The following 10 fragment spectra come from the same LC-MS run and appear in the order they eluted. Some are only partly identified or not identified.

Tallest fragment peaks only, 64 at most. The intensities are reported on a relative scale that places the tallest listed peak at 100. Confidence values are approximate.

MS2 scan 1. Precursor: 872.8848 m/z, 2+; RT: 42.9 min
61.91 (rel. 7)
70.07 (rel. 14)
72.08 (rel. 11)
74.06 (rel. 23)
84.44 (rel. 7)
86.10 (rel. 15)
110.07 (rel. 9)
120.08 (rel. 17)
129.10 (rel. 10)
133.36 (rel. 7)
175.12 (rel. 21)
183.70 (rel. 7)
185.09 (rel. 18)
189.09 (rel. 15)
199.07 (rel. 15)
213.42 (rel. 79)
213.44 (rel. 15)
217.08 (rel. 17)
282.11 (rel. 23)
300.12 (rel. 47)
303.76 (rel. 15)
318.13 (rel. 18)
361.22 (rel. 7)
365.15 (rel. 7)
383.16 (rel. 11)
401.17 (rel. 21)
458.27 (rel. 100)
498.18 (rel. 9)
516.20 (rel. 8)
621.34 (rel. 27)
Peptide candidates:
1) DTTTDFEGQEYPSVR (90%)
Modifications: none | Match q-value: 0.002 | Peptide ends: one end was not made by the enzyme
Fragment assignments:
70.07 → imm. P
72.08 → imm. V
74.06 → imm. T
120.08 → imm. F
175.12 → y1
185.09 → internal-PS
189.09 → a2
199.07 → b2-H2O
217.08 → b2
300.12 → b3-H2O
318.13 → b3
361.22 → y3
401.17 → b4-H2O
458.27 → y4
516.20 → b5-H2O
621.34 → y5

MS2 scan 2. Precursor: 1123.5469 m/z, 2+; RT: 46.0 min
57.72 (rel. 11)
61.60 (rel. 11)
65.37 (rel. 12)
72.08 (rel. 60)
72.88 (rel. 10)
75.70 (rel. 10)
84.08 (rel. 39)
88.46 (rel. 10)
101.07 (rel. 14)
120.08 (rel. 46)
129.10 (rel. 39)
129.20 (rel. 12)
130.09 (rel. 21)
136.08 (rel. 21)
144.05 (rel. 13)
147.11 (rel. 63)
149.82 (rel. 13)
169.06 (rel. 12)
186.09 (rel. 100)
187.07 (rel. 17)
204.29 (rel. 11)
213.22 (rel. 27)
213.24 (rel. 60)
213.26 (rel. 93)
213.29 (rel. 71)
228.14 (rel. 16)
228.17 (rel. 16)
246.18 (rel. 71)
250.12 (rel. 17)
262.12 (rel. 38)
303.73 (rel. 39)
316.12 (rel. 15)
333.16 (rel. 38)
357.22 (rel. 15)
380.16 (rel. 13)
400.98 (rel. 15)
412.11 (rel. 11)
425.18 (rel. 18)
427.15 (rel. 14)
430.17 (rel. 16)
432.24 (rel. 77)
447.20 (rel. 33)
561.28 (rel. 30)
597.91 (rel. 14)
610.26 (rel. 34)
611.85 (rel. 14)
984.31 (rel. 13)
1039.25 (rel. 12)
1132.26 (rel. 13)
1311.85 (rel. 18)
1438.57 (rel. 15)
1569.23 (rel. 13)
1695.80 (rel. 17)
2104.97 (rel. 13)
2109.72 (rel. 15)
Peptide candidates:
1) ANFNYLNDKDYVVQEGEVK as its M+1 isotope (90%)
Modifications: none | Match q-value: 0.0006
Fragment assignments:
72.08 → imm. V
84.08 → imm. K-NH3
101.07 → imm. Q
120.08 → imm. F
129.10 → y1-H2O
130.09 → y1-NH3
136.08 → imm. Y
147.11 → y1
169.06 → b2-NH3
186.09 → b2
187.07 → internal-EG
228.14 → internal-LN
228.17 → y2-H2O
246.18 → y2
262.12 → internal-NF
333.16 → b3
357.22 → y3-H2O
425.18 → internal-FNY
430.17 → b4-NH3
432.24 → y4
447.20 → b4
561.28 → y5
610.26 → b5

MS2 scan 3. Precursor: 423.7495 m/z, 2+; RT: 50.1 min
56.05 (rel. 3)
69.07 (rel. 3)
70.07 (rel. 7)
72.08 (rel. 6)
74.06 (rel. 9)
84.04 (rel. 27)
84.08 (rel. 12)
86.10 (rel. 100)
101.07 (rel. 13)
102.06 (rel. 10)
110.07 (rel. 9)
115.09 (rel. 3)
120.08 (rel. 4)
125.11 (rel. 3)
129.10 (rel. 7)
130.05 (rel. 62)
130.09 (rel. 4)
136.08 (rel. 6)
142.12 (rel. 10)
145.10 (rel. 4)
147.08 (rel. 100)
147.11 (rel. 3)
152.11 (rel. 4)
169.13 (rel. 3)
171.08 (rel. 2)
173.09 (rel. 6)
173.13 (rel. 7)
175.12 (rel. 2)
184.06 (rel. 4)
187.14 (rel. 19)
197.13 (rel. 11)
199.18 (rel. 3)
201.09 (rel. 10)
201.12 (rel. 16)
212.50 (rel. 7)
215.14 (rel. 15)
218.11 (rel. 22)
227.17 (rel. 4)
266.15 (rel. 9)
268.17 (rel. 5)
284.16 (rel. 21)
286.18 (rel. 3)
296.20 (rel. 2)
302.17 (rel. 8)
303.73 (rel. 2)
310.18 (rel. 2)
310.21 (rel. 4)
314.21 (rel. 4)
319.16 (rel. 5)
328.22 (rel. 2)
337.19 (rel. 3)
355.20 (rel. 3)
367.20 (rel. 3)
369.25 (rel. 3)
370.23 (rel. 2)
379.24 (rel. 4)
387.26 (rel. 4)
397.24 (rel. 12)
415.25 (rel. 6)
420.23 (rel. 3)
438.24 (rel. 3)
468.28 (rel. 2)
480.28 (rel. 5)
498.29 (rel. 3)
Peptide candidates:
1) LTSLLTAQ (99%)
Modifications: none | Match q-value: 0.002 | Peptide ends: one end was not made by the enzyme
Fragment assignments:
74.06 → imm. T
84.04 → imm. Q-NH3
86.10 → imm. L/I
101.07 → imm. Q
130.05 → y1-NH3
145.10 → internal-TA-CO
147.08 → y1
173.09 → internal-TA
173.13 → internal-SL-CO
187.14 → a2
197.13 → b2-H2O
199.18 → internal-LL-CO
201.09 → y2-NH3
201.12 → internal-SL
215.14 → b2
218.11 → y2
227.17 → internal-LL
268.17 → internal-LTA-H2O
284.16 → b3-H2O
286.18 → internal-LTA
296.20 → internal-SLL-H2O
302.17 → b3
310.21 → internal-LLT-H2O
314.21 → internal-SLL
319.16 → y3
328.22 → internal-LLT
387.26 → a4
397.24 → b4-H2O
415.25 → b4

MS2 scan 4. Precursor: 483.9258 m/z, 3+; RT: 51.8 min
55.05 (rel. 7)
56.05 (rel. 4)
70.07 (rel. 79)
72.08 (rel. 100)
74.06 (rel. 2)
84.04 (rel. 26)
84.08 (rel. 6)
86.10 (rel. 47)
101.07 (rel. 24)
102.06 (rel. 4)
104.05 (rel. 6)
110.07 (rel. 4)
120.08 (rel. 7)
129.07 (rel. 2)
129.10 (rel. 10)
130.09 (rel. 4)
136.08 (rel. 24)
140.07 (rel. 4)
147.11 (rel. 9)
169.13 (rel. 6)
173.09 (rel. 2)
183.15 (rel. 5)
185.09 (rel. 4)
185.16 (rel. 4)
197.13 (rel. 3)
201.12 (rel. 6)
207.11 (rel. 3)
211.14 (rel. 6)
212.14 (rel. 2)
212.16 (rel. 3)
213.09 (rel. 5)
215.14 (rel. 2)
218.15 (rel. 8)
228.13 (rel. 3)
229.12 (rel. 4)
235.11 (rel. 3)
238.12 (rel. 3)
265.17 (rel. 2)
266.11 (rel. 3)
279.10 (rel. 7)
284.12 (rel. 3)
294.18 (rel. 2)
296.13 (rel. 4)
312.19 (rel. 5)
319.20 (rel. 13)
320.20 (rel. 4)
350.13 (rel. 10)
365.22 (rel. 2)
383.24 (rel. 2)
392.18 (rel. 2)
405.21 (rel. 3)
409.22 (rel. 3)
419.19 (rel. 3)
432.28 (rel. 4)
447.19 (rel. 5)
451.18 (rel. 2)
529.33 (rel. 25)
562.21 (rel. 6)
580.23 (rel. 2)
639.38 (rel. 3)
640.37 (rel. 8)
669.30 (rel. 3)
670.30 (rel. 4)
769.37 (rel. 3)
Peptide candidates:
1) ETAYDLVQPLTAK as its M+1 isotope (99%)
Modifications: none | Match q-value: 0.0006
Fragment assignments:
70.07 → imm. P
72.08 → imm. V
74.06 → y1++
84.04 → imm. E-H2O
84.08 → imm. K-NH3
86.10 → imm. L/I
101.07 → imm. Q
102.06 → a1
129.10 → y1-H2O
130.09 → y1-NH3
136.08 → imm. Y
147.11 → y1
173.09 → internal-TA
183.15 → internal-PL-CO
197.13 → internal-LT-H2O
201.12 → y2-NH3
207.11 → internal-AY-CO
211.14 → internal-PL
213.09 → b2-H2O
215.14 → internal-LT
218.15 → y2
228.13 → internal-VQ
229.12 → internal-DL
235.11 → internal-AY
265.17 → y5++
279.10 → internal-YD
284.12 → b3-H2O
294.18 → internal-PLT-H2O
312.19 → internal-PLT
319.20 → y3
320.20 → y6-H2O++
350.13 → internal-AYD
392.18 → internal-YDL
432.28 → y4
447.19 → b4-H2O
451.18 → internal-TAYD
529.33 → y5
562.21 → b5-H2O
580.23 → b5
639.38 → y6-H2O
640.37 → y6-NH3

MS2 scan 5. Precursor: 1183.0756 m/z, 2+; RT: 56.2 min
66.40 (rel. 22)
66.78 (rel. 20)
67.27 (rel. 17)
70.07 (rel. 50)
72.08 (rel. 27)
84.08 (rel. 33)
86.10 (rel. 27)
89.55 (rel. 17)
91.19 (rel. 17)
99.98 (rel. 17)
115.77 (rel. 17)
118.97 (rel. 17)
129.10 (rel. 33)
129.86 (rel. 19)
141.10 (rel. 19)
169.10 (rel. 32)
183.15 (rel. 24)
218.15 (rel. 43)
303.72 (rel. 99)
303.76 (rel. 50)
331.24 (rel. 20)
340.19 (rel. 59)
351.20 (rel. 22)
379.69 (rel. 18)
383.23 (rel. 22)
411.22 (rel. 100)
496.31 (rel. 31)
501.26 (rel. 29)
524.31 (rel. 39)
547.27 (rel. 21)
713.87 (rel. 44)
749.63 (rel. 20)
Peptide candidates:
1) APLEIYESDTM[+15.9949]GPQAADDLLAK as its M+1 isotope (60%)
Fragment assignments:
70.07 → imm. P
84.08 → imm. K-NH3
86.10 → imm. L/I
129.10 → y1-H2O
141.10 → a2
169.10 → b2
218.15 → y2
331.24 → y3
340.19 → internal-PLE
383.23 → a4
411.22 → b4
496.31 → a5
524.31 → b5

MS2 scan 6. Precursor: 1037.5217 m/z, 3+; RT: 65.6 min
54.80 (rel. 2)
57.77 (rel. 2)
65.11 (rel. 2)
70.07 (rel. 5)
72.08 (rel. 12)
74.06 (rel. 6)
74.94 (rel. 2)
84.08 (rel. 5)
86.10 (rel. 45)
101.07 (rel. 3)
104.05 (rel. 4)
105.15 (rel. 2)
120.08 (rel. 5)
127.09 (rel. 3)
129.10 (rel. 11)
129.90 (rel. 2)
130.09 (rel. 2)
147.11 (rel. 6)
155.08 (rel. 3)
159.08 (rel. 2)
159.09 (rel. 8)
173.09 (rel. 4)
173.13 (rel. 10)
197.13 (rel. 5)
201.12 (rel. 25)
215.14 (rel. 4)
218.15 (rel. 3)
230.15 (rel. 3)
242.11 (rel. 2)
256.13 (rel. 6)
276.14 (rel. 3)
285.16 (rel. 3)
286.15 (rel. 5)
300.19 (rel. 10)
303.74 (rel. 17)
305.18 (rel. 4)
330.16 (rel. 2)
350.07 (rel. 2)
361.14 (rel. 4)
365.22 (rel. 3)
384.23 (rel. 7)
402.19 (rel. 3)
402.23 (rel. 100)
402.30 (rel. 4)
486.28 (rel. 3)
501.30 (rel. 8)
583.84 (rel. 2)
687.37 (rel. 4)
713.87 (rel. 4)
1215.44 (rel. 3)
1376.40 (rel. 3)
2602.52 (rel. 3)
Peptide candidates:
1) EGLDKEIAILTATSGDTGTAAMAGFADVPGTK as its M+2 isotope (60%)
Fragment assignments:
70.07 → imm. P
72.08 → imm. V
74.06 → y1++
84.08 → imm. K-NH3
86.10 → imm. L/I
104.05 → imm. M
120.08 → imm. F
127.09 → internal-PG-CO
129.10 → y1-H2O
130.09 → y1-NH3
147.11 → y1
155.08 → internal-PG
159.08 → a2
173.09 → internal-TA
197.13 → internal-VP
215.14 → internal-LT
230.15 → y2-H2O
256.13 → internal-PGT
276.14 → internal-AGF
305.18 → y3
361.14 → internal-TSGD
384.23 → y4-H2O
402.23 → y4
501.30 → y5
687.37 → y7

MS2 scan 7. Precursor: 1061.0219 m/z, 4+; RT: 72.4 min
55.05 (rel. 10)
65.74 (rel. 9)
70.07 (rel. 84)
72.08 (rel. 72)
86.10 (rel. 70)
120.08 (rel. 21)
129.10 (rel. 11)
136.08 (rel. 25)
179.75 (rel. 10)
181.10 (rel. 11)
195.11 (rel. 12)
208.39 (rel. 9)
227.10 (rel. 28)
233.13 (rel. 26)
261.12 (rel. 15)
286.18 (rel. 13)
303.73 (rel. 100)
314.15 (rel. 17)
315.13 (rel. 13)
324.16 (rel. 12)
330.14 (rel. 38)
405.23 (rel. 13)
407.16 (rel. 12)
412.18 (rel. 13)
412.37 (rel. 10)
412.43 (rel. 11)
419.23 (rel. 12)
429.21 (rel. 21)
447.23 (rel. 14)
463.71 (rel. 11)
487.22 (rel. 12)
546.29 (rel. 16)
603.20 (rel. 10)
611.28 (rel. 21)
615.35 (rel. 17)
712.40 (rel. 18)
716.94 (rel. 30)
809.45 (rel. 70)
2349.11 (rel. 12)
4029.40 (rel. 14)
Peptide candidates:
1) YQDWLDNDLFAPEANQAIQGQEPEPYSVVIPPPNVTGK as its M+1 isotope (55%)
Fragment assignments:
70.07 → imm. P
72.08 → imm. V
86.10 → imm. L/I
120.08 → imm. F
129.10 → y1-H2O
136.08 → imm. Y
195.11 → internal-PP
227.10 → internal-PE
233.13 → internal-PY-CO
261.12 → internal-PY
286.18 → internal-SVV
314.15 → internal-ANQ
324.16 → internal-PEP
405.23 → y8++
407.16 → b3
412.18 → internal-PEAN
447.23 → internal-DLFA
487.22 → internal-PEPY
546.29 → internal-PYSVV
611.28 → internal-PEANQA
615.35 → y6
712.40 → y7
809.45 → y8

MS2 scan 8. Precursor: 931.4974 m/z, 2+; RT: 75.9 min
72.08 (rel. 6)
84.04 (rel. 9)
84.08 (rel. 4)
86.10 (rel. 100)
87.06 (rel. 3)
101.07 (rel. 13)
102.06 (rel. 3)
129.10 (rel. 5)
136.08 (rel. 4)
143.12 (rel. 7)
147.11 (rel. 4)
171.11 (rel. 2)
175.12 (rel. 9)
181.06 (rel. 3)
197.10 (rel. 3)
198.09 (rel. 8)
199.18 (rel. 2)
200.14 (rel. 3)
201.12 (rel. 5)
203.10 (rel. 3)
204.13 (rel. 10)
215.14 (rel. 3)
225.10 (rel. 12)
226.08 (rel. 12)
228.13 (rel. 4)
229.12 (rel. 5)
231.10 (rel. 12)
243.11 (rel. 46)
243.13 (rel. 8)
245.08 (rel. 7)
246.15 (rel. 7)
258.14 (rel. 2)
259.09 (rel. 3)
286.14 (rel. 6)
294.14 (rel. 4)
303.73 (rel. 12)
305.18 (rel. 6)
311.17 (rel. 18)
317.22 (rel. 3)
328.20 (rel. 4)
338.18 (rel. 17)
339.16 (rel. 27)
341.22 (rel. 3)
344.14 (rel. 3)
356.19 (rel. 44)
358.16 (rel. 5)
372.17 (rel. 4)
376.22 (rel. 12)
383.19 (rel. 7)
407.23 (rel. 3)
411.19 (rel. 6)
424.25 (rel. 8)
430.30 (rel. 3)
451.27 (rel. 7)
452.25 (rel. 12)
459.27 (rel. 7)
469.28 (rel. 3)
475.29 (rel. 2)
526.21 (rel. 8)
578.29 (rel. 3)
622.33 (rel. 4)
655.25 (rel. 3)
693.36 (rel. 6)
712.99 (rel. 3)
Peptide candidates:
1) QNLLSGLLDDVAYNVAR as its M+1 isotope (99%)
Modifications: none | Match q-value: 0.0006
Fragment assignments:
72.08 → imm. V
84.04 → imm. Q-NH3
86.10 → imm. L/I
87.06 → imm. N
101.07 → a1
136.08 → imm. Y
143.12 → internal-GL-CO
171.11 → internal-GL
175.12 → y1
200.14 → internal-NL-CO
201.12 → internal-LS
225.10 → b2-H2O
226.08 → b2-NH3
228.13 → internal-NL
229.12 → internal-LD
243.11 → b2
246.15 → y2
258.14 → internal-LSG
286.14 → internal-DVA
328.20 → a3
338.18 → b3-H2O
339.16 → b3-NH3
341.22 → internal-NLL
344.14 → internal-LDD
356.19 → b3
451.27 → b4-H2O
452.25 → b4-NH3
459.27 → y4
469.28 → b4
622.33 → y5
693.36 → y6

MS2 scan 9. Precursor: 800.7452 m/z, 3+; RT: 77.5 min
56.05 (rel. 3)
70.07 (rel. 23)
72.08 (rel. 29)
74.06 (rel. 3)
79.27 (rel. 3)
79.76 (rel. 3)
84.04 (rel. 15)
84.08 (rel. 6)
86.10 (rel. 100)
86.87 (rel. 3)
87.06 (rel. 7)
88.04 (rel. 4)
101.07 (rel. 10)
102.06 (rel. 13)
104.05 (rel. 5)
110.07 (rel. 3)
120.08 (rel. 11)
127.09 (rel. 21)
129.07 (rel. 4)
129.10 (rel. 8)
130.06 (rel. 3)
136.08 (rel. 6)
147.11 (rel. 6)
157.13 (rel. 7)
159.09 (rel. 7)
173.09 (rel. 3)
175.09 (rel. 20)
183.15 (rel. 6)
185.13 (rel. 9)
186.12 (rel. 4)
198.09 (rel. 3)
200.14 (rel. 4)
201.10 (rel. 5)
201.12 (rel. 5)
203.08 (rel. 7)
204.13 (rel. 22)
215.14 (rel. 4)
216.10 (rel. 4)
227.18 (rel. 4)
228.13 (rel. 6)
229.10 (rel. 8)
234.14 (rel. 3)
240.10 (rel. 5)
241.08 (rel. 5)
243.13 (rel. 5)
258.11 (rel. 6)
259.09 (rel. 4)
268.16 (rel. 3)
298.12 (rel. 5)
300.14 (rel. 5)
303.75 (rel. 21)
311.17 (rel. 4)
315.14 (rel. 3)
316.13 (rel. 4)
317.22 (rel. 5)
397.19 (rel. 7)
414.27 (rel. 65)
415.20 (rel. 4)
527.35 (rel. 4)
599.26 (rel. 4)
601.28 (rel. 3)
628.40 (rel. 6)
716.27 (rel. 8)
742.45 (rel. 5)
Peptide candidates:
1) AMPMSVWQNLEEQLNTLPLGK as its M+1 isotope (90%)
Modifications: none | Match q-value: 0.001
Fragment assignments:
70.07 → imm. P
72.08 → imm. V
74.06 → y1++
84.04 → imm. E-H2O
84.08 → imm. K-NH3
86.10 → imm. L/I
87.06 → imm. N
101.07 → imm. Q
102.06 → imm. E
104.05 → imm. M
129.10 → y1-H2O
147.11 → y1
159.09 → imm. W
175.09 → a2
186.12 → y2-H2O
198.09 → internal-NT-H2O
200.14 → internal-NL-CO
201.10 → internal-MP-CO
203.08 → b2
204.13 → y2
215.14 → internal-TL
216.10 → internal-NT
228.13 → internal-NL
229.10 → internal-MP
240.10 → internal-EQ-H2O
241.08 → internal-EE-H2O
243.13 → internal-LE
258.11 → internal-EQ
259.09 → internal-EE
268.16 → internal-PLG
300.14 → b3
317.22 → y3
414.27 → y4
527.35 → y5
599.26 → b6-H2O
601.28 → internal-PMSVW
628.40 → y6
742.45 → y7

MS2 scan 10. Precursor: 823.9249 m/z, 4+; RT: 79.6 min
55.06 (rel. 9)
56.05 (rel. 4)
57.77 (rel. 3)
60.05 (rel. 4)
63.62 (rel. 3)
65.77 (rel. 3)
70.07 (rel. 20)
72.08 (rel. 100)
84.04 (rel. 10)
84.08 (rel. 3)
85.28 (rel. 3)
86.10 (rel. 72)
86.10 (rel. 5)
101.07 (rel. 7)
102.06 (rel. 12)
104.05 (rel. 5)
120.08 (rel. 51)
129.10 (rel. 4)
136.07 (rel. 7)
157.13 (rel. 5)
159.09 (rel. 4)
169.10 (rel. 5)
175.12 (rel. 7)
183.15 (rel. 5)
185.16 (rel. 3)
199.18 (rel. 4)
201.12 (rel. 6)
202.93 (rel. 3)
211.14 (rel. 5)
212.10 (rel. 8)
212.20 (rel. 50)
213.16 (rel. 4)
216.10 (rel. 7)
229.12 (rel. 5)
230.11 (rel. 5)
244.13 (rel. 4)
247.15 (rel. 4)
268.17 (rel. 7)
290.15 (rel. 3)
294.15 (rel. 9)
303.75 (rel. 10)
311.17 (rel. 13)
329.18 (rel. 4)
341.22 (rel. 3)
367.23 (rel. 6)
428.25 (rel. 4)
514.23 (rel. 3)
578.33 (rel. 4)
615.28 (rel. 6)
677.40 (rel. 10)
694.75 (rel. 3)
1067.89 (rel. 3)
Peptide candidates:
1) NPVPAVVFVEN[+0.9840]GLSQLVVEGESLADLTSHDR (75%)
2) NPVPAVVFVENGLSQLVVEGESLADLTSHDR as its M+1 isotope (10%)
Fragment assignments under the best match:
60.05 → imm. S
70.07 → imm. P
72.08 → imm. V
84.04 → imm. E-H2O
86.10 → imm. L/I
101.07 → imm. Q
102.06 → imm. E
120.08 → imm. F
169.10 → internal-PA
175.12 → y1
185.16 → internal-LV-CO
201.12 → internal-LS
212.10 → b2
213.16 → internal-LV
216.10 → internal-SQ
229.12 → internal-VE
247.15 → internal-VF
268.17 → internal-VPA
290.15 → y2
294.15 → b3-NH3
311.17 → b3
329.18 → internal-LSQ
341.22 → internal-QLV
367.23 → internal-VPAV
428.25 → internal-SQLV
578.33 → b6
615.28 → y5
677.40 → b7

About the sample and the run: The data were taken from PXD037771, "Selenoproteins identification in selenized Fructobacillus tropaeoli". Sample species: Fructobacillus tropaeoli. Recorded for this sample: strain: CRL 2034; material: cell-free extract; medium: MRSf; time: 24 h growth; extract: size-exclusion chromatography selenium peak fraction, trypsin digest. Proteins were subjected to digestion with trypsin. Instrument: Q Exactive HF, HCD.